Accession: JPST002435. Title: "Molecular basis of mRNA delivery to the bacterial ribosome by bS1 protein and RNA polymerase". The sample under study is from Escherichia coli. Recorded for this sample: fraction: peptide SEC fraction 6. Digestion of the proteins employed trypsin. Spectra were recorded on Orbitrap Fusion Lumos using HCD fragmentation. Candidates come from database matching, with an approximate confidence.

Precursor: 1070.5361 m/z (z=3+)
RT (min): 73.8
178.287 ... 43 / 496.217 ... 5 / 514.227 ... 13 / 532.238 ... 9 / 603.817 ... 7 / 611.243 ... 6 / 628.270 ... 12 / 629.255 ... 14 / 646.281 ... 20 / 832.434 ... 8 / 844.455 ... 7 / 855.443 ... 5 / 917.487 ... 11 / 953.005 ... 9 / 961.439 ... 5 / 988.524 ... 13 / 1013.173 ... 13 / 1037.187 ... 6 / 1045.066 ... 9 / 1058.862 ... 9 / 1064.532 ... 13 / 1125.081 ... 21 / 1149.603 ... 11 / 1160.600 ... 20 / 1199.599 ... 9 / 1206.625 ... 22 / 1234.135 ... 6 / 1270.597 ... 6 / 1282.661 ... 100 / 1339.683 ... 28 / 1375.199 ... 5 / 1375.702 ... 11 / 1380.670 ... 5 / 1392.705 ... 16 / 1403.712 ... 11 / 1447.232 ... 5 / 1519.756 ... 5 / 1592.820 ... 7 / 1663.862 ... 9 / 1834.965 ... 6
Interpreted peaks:
* 844.46 = y9+
* 1149.60 = y12+
* 1206.63 = y13+
* 603.82 = y13++
* 1392.71 = y14+
* 1592.82 = y16+
* 1663.86 = y17+
* 832.43 = y17++
* 917.49 = y19++
* 953.01 = y20++
* 988.52 = y21++
* 1045.07 = y22++
* 1125.08 = y23++
* 1160.60 = y24++
* 1234.14 = y25++
* 1282.66 = y26++
* 1339.68 = y27++
* 1375.20 = y28++
* 1403.71 = y29++
* 1447.23 = y30++
* 1013.17 = y32+++
* 532.24 = b7+
* 646.28 = b8+
* 961.44 = b11+
* 514.23 = b7-H2O+
* 628.27 = b8-H2O+
* 629.26 = b8-NH3+
* 1064.53 = parent-H2O+++
* 1375.70 = y28++ isotope
Rank 1: TAGSSGANPFAC(+57.02)IAAGIASLWGPAHGGANE(+14.02)AALK
Estimated probability: 75%
Close rivals: something unlisted 25%